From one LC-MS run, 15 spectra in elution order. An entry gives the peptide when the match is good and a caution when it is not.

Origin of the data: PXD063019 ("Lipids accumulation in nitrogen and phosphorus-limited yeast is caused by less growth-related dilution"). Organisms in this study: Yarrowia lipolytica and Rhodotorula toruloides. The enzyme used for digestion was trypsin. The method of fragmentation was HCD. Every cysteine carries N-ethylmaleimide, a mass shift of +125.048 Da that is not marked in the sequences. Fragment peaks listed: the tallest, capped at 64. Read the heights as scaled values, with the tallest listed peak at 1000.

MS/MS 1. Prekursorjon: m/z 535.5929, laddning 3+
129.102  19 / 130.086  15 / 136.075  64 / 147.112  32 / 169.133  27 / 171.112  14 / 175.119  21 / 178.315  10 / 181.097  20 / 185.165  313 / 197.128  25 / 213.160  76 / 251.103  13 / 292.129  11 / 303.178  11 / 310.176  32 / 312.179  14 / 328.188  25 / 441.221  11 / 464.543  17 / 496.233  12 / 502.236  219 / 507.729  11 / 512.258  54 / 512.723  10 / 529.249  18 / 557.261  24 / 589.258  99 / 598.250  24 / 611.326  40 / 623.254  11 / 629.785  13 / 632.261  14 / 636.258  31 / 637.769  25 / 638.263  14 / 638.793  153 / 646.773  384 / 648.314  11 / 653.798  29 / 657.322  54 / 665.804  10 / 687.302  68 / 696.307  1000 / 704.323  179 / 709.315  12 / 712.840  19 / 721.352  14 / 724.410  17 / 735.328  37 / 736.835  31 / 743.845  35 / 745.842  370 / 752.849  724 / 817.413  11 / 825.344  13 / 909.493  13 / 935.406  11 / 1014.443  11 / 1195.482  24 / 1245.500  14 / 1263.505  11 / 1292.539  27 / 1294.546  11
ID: YQDTSTGQLVAEHR (prob. 0.90)
Explained peaks: y1 at 175.12, y2 at 312.18, y3 at 441.22, y4 at 512.26, y5 at 611.33, y6 at 724.41, y8 at 909.49, y12++ at 657.32, y13++ at 721.35, b2 at 292.13, y13-NH3++ at 712.84, imm. Y at 136.08

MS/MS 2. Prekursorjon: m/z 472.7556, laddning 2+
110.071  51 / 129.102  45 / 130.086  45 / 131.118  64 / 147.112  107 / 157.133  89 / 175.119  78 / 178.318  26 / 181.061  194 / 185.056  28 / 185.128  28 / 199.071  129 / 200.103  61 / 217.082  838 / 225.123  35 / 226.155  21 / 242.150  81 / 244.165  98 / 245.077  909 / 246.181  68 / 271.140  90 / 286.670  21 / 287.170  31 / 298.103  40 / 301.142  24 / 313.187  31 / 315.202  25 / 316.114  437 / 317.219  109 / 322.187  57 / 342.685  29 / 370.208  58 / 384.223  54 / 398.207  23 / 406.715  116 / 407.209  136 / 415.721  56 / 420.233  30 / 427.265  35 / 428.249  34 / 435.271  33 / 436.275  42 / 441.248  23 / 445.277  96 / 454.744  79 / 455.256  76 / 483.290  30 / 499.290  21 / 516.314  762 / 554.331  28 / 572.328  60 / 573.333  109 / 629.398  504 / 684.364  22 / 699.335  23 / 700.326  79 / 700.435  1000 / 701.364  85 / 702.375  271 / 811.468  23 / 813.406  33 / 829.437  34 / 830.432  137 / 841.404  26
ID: DEAIAQAVK (prob. 0.99)
Explained peaks: y1 at 147.11, y2 at 246.18, y3 at 317.22, y4 at 445.28, y5 at 516.31, y6 at 629.40, y6++ at 315.20, y7 at 700.44, b2 at 245.08, b3 at 316.11, b7 at 699.34, y1-H2O at 129.10, y1-NH3 at 130.09, y4-H2O at 427.27, y4-NH3 at 428.25, y5-NH3 at 499.29, y8-H2O at 811.47, b3-H2O at 298.10, a2 at 217.08, AI-CO internal at 157.13, AI internal at 185.13, AQ internal at 200.10, AQA internal at 271.14, IAQ internal at 313.19, AQAV internal at 370.21, AIAQ internal at 384.22

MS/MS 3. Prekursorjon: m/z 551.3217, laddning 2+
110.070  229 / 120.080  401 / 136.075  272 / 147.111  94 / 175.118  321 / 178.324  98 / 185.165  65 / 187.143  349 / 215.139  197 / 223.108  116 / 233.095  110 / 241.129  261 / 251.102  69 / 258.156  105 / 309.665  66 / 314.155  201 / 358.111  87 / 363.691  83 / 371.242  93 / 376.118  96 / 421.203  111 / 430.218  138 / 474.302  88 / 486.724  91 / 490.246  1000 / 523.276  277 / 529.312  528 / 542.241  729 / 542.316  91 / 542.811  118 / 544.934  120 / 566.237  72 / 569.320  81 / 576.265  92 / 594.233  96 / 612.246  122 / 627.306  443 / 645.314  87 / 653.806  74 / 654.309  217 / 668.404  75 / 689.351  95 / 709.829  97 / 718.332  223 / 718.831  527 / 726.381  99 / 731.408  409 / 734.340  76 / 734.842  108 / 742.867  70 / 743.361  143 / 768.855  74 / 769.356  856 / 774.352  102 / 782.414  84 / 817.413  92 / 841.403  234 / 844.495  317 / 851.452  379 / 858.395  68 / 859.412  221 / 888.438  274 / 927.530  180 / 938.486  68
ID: TRLPSLTSAR (prob. 0.90)
Explained peaks: y1 at 175.12, y7 at 731.41, y8 at 844.50, b2 at 258.16, b3 at 371.24, b6 at 668.40, b9 at 927.53, y5-H2O at 529.31, b2-NH3 at 241.13, parent-H2O++ at 542.32, parent-NH3++ at 542.81

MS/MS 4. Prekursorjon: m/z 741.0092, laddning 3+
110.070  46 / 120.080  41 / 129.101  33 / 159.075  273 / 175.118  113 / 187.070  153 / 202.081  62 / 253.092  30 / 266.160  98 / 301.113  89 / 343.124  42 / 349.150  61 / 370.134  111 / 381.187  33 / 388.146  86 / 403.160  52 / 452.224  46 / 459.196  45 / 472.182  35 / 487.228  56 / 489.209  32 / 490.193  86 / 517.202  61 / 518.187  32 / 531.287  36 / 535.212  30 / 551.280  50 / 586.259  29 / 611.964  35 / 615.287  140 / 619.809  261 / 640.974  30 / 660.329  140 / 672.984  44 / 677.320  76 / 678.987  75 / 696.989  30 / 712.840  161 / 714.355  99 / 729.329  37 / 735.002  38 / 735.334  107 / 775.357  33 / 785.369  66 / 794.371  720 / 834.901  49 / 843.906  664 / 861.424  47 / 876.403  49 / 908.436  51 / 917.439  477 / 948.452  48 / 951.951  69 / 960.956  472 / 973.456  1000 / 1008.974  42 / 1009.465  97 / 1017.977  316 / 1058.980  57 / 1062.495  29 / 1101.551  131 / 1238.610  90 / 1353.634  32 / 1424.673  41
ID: DANSFVYADHKPTDEQIDR (prob. 0.99)
Explained peaks: y1 at 175.12, y4 at 531.29, y5 at 660.33, y6 at 775.36, y7 at 876.40, y8 at 973.46, y8++ at 487.23, y9 at 1101.55, y9++ at 551.28, y10 at 1238.61, y10++ at 619.81, y11 at 1353.63, y11++ at 677.32, y12 at 1424.67, y12++ at 712.84, y13++ at 794.37, y14++ at 843.91, y15++ at 917.44, y16++ at 960.96, y16+++ at 640.97, y17++ at 1017.98, y17+++ at 678.99, b2 at 187.07, b3 at 301.11, b4 at 388.15, b5 at 535.21, y13-H2O++ at 785.37, y14-H2O++ at 834.90, y15-H2O++ at 908.44, y16-H2O++ at 951.95, y17-H2O++ at 1008.97, y17-NH3++ at 1009.47, b4-H2O at 370.13, b5-H2O at 517.20, b5-NH3 at 518.19, a2 at 159.08, parent-H2O+++ at 735.00, parent-NH3+++ at 735.33, NS internal at 202.08, DH internal at 253.09, HK internal at 266.16, NSF internal at 349.15, DHK internal at 381.19, ADHK internal at 452.22, imm. H at 110.07, imm. F at 120.08

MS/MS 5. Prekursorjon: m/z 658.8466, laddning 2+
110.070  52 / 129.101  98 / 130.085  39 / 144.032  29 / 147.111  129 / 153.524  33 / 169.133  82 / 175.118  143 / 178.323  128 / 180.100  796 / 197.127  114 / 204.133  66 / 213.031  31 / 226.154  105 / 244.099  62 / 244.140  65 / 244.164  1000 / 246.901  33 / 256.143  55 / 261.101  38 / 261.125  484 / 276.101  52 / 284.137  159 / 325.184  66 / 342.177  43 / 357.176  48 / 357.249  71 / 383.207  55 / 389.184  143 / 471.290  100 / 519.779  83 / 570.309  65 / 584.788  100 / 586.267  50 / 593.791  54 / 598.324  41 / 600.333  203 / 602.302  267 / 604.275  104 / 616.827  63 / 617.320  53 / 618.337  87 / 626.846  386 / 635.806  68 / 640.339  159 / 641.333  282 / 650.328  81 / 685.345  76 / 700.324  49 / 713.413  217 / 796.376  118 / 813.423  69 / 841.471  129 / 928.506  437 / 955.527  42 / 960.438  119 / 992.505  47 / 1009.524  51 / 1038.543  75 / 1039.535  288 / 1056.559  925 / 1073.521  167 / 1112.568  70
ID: LM(+15.99)QSQLENIPK (prob. 0.99)
Explained peaks: y1 at 147.11, y2 at 244.16, y3 at 357.25, y4 at 471.29, y5 at 600.33, y6 at 713.41, y7 at 841.47, y8 at 928.51, y9 at 1056.56, y10++ at 602.30, b2 at 261.13, b3 at 389.18, b5 at 604.28, b8 at 960.44, b9 at 1073.52, y1-H2O at 129.10, y1-NH3 at 130.09, y2-H2O at 226.15, y9-H2O at 1038.54, y9-NH3 at 1039.54, y9-H2O++ at 519.78, y10-NH3++ at 593.79, b2-CH4SO at 197.13, b3-CH4SO at 325.18, b5-H2O at 586.27, b6-NH3 at 700.32, b9-CH4SO at 1009.52, parent-CH4SO++ at 626.85, parent-NH3++ at 650.33, M(+15.99)Q internal at 276.10, LEN internal at 357.18

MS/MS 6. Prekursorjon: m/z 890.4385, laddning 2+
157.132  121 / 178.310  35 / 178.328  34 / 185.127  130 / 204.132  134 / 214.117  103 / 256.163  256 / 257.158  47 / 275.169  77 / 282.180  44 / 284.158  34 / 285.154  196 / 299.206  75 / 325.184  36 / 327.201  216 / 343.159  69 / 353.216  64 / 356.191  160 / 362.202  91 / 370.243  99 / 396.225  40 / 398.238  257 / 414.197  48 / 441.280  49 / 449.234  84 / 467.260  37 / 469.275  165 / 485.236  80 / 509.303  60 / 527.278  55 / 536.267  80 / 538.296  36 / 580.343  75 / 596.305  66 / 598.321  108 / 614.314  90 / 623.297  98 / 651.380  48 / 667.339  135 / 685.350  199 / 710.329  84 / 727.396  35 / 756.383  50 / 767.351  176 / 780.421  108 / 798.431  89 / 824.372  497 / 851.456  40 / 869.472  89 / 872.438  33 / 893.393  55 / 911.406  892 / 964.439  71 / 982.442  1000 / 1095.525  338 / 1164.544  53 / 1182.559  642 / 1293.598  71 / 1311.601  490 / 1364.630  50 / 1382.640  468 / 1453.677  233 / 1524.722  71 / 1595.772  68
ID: AIAAAAESLASGGSSSSSAGK (prob. 0.99)
Explained peaks: y2 at 204.13, y3 at 275.17, y4 at 362.20, y5 at 449.23, y6 at 536.27, y7 at 623.30, y8 at 710.33, y9 at 767.35, y10 at 824.37, y11 at 911.41, y12 at 982.44, y13 at 1095.53, y14 at 1182.56, y15 at 1311.60, y16 at 1382.64, y17 at 1453.68, y18 at 1524.72, b2 at 185.13, b3 at 256.16, b4 at 327.20, b5 at 398.24, b6 at 469.28, b7 at 598.32, b8 at 685.35, b9 at 798.43, b10 at 869.47, y3-H2O at 257.16, y11-H2O at 893.39, y12-H2O at 964.44, y14-H2O at 1164.54, y15-H2O at 1293.60, y16-H2O at 1364.63, b8-H2O at 667.34, b9-H2O at 780.42, b10-H2O at 851.46, a2 at 157.13, a4 at 299.21, a5 at 370.24, a6 at 441.28, AAA internal at 214.12, AAAA internal at 285.15, AAAE internal at 343.16

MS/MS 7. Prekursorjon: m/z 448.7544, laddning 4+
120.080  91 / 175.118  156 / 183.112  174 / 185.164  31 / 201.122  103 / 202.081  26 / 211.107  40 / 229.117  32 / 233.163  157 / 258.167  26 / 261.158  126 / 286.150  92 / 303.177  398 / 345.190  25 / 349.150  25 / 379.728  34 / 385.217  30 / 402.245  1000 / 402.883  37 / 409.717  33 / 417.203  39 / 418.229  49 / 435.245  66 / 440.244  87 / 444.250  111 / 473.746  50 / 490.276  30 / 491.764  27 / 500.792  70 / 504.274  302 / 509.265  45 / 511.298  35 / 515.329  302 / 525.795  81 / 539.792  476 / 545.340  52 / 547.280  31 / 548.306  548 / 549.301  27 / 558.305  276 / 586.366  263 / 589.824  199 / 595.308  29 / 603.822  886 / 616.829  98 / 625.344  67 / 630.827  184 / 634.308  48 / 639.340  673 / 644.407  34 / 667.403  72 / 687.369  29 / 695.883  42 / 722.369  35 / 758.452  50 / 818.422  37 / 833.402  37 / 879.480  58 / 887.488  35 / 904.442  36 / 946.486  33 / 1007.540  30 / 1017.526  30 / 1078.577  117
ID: LFLHRPDQAQALVQR (prob. 0.99)
Explained peaks: y1 at 175.12, y2 at 303.18, y3 at 402.25, y4 at 515.33, y4++ at 258.17, y5 at 586.37, b2 at 261.16, b4 at 511.30, b5 at 667.40, b7 at 879.48, b7++ at 440.24, b8 at 1007.54, b8++ at 504.27, b9 at 1078.58, b9++ at 539.79, b10++ at 603.82, b10+++ at 402.88, b11++ at 639.34, b12++ at 695.88, y2-NH3 at 286.15, y3-NH3 at 385.22, b10-NH3++ at 595.31, b11-NH3++ at 630.83, b12-NH3++ at 687.37, a2 at 233.16, parent-H2O++++ at 444.25, imm. F at 120.08

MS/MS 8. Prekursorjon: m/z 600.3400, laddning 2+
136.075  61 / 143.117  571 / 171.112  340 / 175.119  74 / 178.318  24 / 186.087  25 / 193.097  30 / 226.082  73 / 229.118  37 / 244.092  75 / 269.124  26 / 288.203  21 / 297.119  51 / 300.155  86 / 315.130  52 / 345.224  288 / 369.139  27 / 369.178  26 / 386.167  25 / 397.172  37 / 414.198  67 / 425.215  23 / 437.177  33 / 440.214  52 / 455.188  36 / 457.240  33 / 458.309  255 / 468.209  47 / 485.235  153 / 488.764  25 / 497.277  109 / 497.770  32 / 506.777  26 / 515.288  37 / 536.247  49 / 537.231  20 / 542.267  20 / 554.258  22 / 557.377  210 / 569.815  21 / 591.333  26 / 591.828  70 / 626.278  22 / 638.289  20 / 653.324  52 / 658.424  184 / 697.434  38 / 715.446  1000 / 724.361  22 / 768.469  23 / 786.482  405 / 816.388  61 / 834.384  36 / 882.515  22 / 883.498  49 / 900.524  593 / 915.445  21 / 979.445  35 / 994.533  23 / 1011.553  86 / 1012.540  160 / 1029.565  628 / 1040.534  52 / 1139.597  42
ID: AVENAGTVIGLR (prob. 0.99)
Explained peaks: y1 at 175.12, y2 at 288.20, y3 at 345.22, y4 at 458.31, y5 at 557.38, y6 at 658.42, y7 at 715.45, y8 at 786.48, y9 at 900.52, y10 at 1029.57, y10++ at 515.29, b2 at 171.11, b3 at 300.16, b4 at 414.20, b5 at 485.24, y7-H2O at 697.43, y8-H2O at 768.47, y9-H2O at 882.52, y9-NH3 at 883.50, y10-H2O at 1011.55, y10-NH3 at 1012.54, y10-NH3++ at 506.78, b4-NH3 at 397.17, b5-NH3 at 468.21, b7-NH3 at 626.28, b8-H2O at 724.36, a2 at 143.12, a5 at 457.24, parent-H2O++ at 591.33, parent-NH3++ at 591.83, NA internal at 186.09, EN-H2O internal at 226.08, VE internal at 229.12, EN internal at 244.09, ENA-H2O internal at 297.12, ENA internal at 315.13

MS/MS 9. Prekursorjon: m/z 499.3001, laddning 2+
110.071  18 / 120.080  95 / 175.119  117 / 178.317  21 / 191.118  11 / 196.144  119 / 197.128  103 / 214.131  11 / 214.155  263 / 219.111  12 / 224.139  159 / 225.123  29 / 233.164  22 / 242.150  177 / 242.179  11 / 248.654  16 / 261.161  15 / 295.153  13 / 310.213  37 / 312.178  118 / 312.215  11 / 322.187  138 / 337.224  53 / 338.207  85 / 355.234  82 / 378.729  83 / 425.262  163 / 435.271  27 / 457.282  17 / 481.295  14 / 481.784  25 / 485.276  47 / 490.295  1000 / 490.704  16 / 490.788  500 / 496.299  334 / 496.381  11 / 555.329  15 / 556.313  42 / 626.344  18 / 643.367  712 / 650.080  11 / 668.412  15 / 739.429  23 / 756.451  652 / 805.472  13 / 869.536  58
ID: QLIFALHR (prob. 0.99)
Explained peaks: y1 at 175.12, y2 at 312.18, y3 at 425.26, y4 at 496.30, y4++ at 248.65, y5 at 643.37, y5++ at 322.19, y6 at 756.45, y6++ at 378.73, y7 at 869.54, y7++ at 435.27, b2 at 242.15, b3 at 355.23, y2-NH3 at 295.15, y5-NH3 at 626.34, y6-NH3 at 739.43, b2-H2O at 224.14, b2-NH3 at 225.12, b3-H2O at 337.22, b3-NH3 at 338.21, b4-NH3 at 485.28, b5-H2O at 555.33, b5-NH3 at 556.31, b6-H2O at 668.41, b7-H2O at 805.47, a2 at 214.16, parent-H2O++ at 490.30, parent-NH3++ at 490.79, FA-CO internal at 191.12, FA internal at 219.11, IF-CO internal at 233.16, IF internal at 261.16, imm. H at 110.07, imm. F at 120.08

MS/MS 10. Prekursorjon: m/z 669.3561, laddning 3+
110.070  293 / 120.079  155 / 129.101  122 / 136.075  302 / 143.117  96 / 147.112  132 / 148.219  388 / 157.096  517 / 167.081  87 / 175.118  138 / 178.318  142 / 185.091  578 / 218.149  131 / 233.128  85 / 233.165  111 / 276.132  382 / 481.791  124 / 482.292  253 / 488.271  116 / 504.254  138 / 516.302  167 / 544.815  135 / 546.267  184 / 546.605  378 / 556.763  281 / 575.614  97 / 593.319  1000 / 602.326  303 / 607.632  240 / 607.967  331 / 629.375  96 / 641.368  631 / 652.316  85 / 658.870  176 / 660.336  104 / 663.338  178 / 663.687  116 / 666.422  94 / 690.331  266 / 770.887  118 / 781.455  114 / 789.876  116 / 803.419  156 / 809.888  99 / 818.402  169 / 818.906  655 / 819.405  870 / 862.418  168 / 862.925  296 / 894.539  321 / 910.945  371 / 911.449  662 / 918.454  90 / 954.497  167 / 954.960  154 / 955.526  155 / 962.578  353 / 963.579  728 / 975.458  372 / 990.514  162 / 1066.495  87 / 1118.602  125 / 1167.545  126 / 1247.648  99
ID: LDVRPSLLHGDLWSGNAR (prob. 0.90)
Explained peaks: y1 at 175.12, y5 at 504.25, y6 at 690.33, y7 at 803.42, y9 at 975.46, y10++ at 556.76, b7 at 781.46, b8 at 894.54, b9++ at 516.30, b10++ at 544.82, b11++ at 602.33, b12++ at 658.87, b11-H2O++ at 593.32, parent-NH3+++ at 663.69, imm. H at 110.07

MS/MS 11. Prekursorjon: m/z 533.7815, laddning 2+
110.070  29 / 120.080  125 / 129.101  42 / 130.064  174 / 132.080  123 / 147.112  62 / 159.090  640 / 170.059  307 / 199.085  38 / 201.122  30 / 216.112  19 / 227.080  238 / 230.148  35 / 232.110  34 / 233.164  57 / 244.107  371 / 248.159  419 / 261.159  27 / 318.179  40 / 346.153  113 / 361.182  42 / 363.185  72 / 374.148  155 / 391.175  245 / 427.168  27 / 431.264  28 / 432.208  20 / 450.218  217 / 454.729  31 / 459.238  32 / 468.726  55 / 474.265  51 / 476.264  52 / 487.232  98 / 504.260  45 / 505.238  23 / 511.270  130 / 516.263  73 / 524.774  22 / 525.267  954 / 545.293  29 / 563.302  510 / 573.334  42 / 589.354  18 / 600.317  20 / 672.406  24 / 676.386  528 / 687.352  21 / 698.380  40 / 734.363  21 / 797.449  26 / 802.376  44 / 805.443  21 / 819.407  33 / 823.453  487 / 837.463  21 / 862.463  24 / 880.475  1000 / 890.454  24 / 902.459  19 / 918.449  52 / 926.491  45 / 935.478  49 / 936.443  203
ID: WGFILSDTK (prob. 0.99)
Explained peaks: y1 at 147.11, y2 at 248.16, y3 at 363.19, y4 at 450.22, y5 at 563.30, y6 at 676.39, y7 at 823.45, y8 at 880.48, b2 at 244.11, b3 at 391.18, b4 at 504.26, b7 at 819.41, y1-H2O at 129.10, y2-H2O at 230.15, y4-H2O at 432.21, y5-H2O at 545.29, y7-H2O at 805.44, y8-H2O at 862.46, a2 at 216.11, a4 at 476.26, parent-H2O++ at 524.77, parent-NH3++ at 525.27, LS internal at 201.12, FI-CO internal at 233.16, FI internal at 261.16, GFI internal at 318.18, GFIL internal at 431.26, imm. F at 120.08, imm. W at 159.09

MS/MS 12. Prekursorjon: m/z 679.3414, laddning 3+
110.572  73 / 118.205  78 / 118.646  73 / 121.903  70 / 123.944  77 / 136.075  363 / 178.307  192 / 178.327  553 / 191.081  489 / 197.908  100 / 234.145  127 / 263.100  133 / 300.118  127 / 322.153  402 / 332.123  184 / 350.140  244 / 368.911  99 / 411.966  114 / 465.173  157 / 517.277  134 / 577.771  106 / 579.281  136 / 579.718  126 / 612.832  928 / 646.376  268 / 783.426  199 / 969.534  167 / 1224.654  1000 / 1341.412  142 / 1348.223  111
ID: YWDFSIPSASVHPTTISK (prob. 0.90)
Explained peaks: y2 at 234.15, y6 at 646.38, y7 at 783.43, y9 at 969.53, y12 at 1224.65, y12++ at 612.83, b3 at 465.17, a2 at 322.15, DF internal at 263.10, imm. Y at 136.08

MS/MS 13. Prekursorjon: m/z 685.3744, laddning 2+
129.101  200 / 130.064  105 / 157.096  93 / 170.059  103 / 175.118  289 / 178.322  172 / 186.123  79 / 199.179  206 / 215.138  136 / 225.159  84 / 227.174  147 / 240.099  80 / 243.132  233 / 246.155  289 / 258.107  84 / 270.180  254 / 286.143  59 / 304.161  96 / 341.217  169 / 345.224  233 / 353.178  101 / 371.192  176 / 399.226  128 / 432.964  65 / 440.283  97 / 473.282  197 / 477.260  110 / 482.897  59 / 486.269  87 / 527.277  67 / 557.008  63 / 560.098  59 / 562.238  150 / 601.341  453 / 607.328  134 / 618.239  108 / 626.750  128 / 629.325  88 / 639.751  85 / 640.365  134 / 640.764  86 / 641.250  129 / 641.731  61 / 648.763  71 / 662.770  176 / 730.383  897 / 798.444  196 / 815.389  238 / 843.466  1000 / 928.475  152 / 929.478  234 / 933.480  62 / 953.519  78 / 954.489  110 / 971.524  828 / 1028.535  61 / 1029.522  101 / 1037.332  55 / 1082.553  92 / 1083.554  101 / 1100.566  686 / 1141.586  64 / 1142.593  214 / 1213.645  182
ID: GVLEQLEQQVAR (prob. 0.99)
Explained peaks: y1 at 175.12, y2 at 246.16, y3 at 345.22, y4 at 473.28, y5 at 601.34, y6 at 730.38, y7 at 843.47, y8 at 971.52, y8++ at 486.27, y9 at 1100.57, y10 at 1213.65, y10++ at 607.33, b2 at 157.10, b3 at 270.18, b4 at 399.23, b5 at 527.28, b6 at 640.37, y8-H2O at 953.52, y8-NH3 at 954.49, y8-H2O++ at 477.26, y9-H2O at 1082.55, a2 at 129.10, LE-CO internal at 215.14, EQ-H2O internal at 240.10, LE internal at 243.13, EQ internal at 258.11, LEQ-H2O internal at 353.18, LEQ internal at 371.19, y9-H2O isotope at 1083.55

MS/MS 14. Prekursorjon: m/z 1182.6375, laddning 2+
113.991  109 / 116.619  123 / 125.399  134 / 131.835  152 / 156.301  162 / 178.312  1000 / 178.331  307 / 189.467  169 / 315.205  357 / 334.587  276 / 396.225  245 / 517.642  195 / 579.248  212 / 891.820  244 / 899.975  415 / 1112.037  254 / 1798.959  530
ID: APNLVAPASGVHITLPNYYAPAK (prob. 0.60); something unlisted (prob. 0.40)
Explained peaks: y3 at 315.21, y17 at 1798.96, y17++ at 899.98, b4 at 396.23

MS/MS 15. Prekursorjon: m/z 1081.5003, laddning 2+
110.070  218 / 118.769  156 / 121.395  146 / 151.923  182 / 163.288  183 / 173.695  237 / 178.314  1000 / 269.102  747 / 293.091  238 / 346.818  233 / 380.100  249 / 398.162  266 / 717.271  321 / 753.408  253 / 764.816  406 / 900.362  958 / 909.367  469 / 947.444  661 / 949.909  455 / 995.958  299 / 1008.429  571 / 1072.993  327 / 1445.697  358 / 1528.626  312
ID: HMFWDGFHNNLEGMTVVK (prob. 0.90)
Explained peaks: y13 at 1445.70, y16++ at 947.44, b2 at 269.10, b5 at 717.27, b12 at 1528.63, b12++ at 764.82, b15++ at 909.37, b17++ at 1008.43, b3-H2O at 398.16, b15-H2O++ at 900.36, b16-H2O++ at 949.91, imm. H at 110.07